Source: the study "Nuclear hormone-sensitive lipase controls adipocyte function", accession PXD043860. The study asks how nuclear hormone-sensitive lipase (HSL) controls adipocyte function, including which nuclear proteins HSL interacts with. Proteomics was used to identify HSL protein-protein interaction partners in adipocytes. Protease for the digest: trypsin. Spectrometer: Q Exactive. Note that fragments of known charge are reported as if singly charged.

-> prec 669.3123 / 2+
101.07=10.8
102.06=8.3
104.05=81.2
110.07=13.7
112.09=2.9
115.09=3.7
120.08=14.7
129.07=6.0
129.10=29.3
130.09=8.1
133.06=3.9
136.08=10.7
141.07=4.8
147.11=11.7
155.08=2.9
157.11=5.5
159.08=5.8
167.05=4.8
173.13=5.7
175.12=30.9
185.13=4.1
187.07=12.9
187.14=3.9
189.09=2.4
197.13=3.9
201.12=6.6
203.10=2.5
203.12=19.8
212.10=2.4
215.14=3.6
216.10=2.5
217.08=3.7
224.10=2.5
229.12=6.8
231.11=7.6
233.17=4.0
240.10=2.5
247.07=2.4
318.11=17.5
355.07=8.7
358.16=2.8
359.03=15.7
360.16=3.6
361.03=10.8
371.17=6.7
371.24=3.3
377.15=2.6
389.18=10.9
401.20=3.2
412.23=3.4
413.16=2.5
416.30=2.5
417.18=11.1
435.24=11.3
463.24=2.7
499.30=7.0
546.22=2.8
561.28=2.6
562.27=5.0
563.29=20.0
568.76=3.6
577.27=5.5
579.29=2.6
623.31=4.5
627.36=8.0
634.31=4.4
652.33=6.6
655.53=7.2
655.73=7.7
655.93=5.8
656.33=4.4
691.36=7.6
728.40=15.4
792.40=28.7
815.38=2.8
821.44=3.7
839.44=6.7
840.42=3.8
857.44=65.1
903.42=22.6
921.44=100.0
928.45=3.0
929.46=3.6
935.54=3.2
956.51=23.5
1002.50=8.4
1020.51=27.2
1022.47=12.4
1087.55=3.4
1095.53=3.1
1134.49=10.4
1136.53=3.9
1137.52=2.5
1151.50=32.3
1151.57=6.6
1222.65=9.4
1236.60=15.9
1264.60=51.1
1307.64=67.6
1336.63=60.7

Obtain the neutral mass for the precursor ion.
The value is 1336.610 Da, the product of (m/z − 1.00728) and 2.

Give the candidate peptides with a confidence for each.
* ADMVETQQLM[Oxidation]R - confident, 99%

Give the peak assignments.
mz,ion
101.07,imm. Q
102.06,imm. E
104.05,imm. M
112.09,imm. R-NH3
157.11,y1-H2O
159.08,a2
175.12,y1
187.07,b2
318.11,b3
360.16,int MVE
371.24,y3-CH4SO
389.18,a4
417.18,b4
435.24,y3
499.30,y4-CH4SO
546.22,b5
563.29,y4
691.36,y5
728.40,y6-CH4SO
792.40,y6
857.44,y7-CH4SO
903.42,y7-H2O
921.44,y7
956.51,y8-CH4SO
1002.50,y8-H2O
1020.51,y8
1087.55,y9-CH4SO

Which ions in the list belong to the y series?
y1, y3, y4, y5, y6, y7 and y8.